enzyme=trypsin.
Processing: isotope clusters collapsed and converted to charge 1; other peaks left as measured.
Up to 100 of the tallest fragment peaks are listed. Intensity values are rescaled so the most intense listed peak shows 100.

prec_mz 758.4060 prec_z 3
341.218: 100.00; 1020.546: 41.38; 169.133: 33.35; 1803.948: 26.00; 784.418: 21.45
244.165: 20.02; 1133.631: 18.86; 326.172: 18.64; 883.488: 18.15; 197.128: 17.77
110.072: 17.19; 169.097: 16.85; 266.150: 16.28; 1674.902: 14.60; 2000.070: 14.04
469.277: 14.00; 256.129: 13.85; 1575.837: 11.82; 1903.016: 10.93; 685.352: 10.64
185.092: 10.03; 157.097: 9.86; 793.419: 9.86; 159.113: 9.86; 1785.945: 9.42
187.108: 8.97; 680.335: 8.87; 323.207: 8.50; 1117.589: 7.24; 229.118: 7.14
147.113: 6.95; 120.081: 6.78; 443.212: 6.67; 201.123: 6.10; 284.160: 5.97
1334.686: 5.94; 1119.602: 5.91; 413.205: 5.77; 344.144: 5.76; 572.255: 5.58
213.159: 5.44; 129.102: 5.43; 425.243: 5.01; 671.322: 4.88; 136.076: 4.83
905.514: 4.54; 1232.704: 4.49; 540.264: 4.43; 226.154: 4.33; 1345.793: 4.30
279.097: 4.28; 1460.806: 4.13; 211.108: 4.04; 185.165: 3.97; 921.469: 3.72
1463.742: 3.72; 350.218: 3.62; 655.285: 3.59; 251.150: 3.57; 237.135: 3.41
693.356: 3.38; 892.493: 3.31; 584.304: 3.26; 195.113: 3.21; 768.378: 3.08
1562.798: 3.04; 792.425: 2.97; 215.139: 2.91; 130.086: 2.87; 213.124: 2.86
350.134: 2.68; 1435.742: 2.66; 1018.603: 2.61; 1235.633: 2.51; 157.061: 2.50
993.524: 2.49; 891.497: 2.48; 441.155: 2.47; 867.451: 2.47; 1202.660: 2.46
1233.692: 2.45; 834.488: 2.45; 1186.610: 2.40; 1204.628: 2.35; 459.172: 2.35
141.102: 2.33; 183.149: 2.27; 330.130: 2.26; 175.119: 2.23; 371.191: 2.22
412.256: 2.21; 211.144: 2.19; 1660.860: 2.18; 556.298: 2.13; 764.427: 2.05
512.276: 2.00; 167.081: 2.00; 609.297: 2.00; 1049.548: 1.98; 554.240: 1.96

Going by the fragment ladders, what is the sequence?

The neutral mass is 2272.196 Da for the 3+ precursor at m/z 758.4060.

With water plus a proton (19.018) as the starting point, the y ladder from the C-terminus reads:
y1 147.113: +128.095 = K
y2 244.165: +97.052 = P
y3 341.218: +97.053 = P
y4 412.256: +71.038 = A
y5 469.277: +57.021 = G
y6 584.304: +115.027 = D
y7 685.352: +101.048 = T
y8 784.418: +99.066 = V
y9 883.488: +99.070 = V
y10 1020.546: +137.058 = H
y11 1133.631: +113.085 = L/I
y12 1232.704: +99.073 = V
y13 1345.793: +113.089 = L/I
y14 1460.806: +115.013 = D
y15 1575.837: +115.031 = D
y16 1674.902: +99.065 = V
y17 1803.948: +129.046 = E
y18 1903.016: +99.068 = V
y19 2000.070: +97.054 = P
Difference between MH+ and the last y ion: 273.13 = a gap (could be C(+57.02) + L/I, in either order)

Start at 1.007 (a proton) and follow the b series from the N-terminus:
b2 187.108: +186.101 = a gap (could be S + V, in either order)
b4 371.191: +184.083 = a gap (could be P + S, in either order)

Across the two ladders, b 187.108 to the complement of y 2000.070: 87.03 = S

Reading, N- to C-terminus: [186.101]SPVEVDDLVLHVVTDGAPPK (unresolved stretches are given as masses). L is written for L/I.

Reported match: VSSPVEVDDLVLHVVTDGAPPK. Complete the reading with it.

186.101: VS, 186.100 by calculation
Total: 2272.195 Da calculated, 2272.196 Da from the precursor.

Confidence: 0.99
Explained peaks: 147.113 [y(1)], 244.165 [y(2)], 341.218 [y(3)], 412.256 [y(4)], 469.277 [y(5)], 584.304 [y(6)], 685.352 [y(7)], 784.418 [y(8)], 883.488 [y(9)], 1020.546 [y(10)], 1133.631 [y(11)], 1232.704 [y(12)], 1345.793 [y(13)], 1460.806 [y(14)], 1575.837 [y(15)], 1674.902 [y(16)], 1803.948 [y(17)], 1903.016 [y(18)], 2000.070 [y(19)], 187.108 [b(2)], 371.191 [b(4)], 129.102 [y(1)-H2O], 130.086 [y(1)-NH3], 226.154 [y(2)-H2O], 323.207 [y(3)-H2O], 1785.945 [y(17)-H2O], 169.097 [b(2)-H2O], 256.129 [b(3)-H2O], 159.113 [a(2)], 157.097 [int SP-CO], 167.081 [int SP-H2O], 169.133 [int PV-CO], 185.092 [int SP], 185.165 [int LV-CO], 195.113 [int PP], 197.128 [int PV], 201.123 [int VT], 211.108 [int VE-H2O], 213.159 [int LV], 229.118 [int VE], 237.135 [int HV], 251.150 [int LH], 266.150 [int APP], 284.160 [int SPV], 326.172 [int PVE], 330.130 [int VDD], 344.144 [int EVD], 350.218 [int VLH], 413.205 [int SPVE], 425.243 [int PVEV], 443.212 [int VEVD], 459.172 [int EVDD], 540.264 [int PVEVD], 110.072 [Imm-H]